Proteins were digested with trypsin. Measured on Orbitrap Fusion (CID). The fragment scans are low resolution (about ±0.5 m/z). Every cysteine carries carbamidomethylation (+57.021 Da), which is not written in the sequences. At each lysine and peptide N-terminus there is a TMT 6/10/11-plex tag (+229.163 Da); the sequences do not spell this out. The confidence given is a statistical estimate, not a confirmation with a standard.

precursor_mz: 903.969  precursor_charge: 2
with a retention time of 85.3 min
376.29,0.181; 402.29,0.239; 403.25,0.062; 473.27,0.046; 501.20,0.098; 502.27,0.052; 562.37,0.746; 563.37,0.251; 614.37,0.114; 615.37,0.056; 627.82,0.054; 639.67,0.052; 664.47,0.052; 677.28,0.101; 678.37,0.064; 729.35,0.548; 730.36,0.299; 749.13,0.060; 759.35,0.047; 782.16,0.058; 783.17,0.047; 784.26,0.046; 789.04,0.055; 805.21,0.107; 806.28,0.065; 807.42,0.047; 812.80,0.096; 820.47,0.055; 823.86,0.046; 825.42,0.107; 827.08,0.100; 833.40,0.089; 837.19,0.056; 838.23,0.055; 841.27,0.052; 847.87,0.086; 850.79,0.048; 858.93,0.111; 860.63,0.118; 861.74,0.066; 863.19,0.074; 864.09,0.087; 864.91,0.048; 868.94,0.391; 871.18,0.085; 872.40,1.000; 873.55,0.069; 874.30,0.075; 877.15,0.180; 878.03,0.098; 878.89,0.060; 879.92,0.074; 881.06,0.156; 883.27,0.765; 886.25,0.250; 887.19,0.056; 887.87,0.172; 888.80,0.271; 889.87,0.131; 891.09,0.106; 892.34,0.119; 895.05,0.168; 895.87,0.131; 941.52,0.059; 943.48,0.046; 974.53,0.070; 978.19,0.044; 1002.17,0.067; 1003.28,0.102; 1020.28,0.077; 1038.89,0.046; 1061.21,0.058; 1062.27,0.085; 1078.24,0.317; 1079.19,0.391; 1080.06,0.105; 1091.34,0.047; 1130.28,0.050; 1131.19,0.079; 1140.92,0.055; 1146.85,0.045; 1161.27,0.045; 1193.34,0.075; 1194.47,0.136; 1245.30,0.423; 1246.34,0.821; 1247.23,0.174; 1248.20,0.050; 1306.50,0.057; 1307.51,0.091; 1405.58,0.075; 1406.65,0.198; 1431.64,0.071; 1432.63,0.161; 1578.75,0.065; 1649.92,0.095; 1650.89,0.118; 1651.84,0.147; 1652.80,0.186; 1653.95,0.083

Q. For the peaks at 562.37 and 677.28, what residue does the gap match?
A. Taking the difference yields 114.91, in agreement with aspartate (D), residue mass 115.03.

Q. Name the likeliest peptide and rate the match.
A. {"GDVLDCLQDGEK": "99%"}

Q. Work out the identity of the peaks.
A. 376.29 (y1), 402.29 (b2), 403.25 (b2 isotope), 473.27 (a3), 501.20 (b3), 562.37 (y3), 563.37 (y3 isotope), 614.37 (b4), 615.37 (b4 isotope), 677.28 (y4), 729.35 (b5), 730.36 (b5 isotope), 805.21 (y5), 806.28 (y5 isotope), 895.05 (precursor-H2O²⁺), 974.53 (a7), 1078.24 (y7), 1245.30 (b9), 1306.50 (y9), 1405.58 (y10), 1431.64 (b11)